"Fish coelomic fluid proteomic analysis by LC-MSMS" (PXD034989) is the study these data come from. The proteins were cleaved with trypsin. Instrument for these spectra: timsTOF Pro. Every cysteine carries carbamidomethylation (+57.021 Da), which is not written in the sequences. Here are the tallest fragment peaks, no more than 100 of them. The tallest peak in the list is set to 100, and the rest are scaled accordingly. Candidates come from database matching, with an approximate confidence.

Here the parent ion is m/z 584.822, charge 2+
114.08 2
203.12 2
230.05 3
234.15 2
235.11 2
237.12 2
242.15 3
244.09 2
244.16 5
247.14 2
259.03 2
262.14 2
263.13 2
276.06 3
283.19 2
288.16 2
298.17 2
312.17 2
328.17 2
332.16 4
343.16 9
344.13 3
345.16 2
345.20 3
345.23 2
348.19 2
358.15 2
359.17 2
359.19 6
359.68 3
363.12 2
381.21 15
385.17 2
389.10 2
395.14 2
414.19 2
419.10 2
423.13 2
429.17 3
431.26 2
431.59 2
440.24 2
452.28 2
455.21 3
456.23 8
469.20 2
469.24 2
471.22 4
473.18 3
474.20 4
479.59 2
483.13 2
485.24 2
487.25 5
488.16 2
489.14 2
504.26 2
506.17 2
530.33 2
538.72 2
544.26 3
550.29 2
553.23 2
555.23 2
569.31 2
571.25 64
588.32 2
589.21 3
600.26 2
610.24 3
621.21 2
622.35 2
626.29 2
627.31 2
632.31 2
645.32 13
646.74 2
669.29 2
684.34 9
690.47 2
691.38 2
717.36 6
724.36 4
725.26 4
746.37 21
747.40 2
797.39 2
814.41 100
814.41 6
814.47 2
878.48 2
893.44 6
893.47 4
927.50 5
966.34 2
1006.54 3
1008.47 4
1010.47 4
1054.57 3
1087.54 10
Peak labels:
- y2, 244.16
- y3, 359.19
- y4, 487.25
- y6, 717.36
- y7, 814.41
- y8, 927.50
- b3, 242.15
- b5, 452.28
- y4-H2O, 469.24
- y7-NH3, 797.39
Proposed sequence: GAILPMVQDPK
Confidence in the match: 90%
Modifications: none | Backbone bonds with an ion: 6 of 10 | Precursor neutral mass: 1167.629 Da | Order not fixed by the main ion series: G1-I3, M6-V7, P10-K11